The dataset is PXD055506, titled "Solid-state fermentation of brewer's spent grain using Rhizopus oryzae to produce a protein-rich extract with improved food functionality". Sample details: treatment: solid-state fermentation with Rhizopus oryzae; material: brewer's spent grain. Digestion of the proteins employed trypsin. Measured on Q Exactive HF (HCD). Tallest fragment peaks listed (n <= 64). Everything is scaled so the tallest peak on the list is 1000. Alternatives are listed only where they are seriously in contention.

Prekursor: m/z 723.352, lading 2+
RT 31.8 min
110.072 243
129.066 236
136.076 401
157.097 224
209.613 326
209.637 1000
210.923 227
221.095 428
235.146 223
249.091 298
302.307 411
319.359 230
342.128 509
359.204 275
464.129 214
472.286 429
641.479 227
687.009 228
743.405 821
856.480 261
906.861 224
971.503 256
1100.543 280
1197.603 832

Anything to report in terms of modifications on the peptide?
Yes. Modification(s): oxidation on M1.

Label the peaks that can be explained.
y3 (359.20), y4 (472.29), y7 (743.41), y8 (856.48), y9 (971.50), y10 (1100.54), y11 (1197.60), b2 (249.09), a2 (221.10), internal GV (157.10), internal PED (342.13)

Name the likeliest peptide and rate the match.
{"M(ox)TPEDLGVDISPR": 0.99}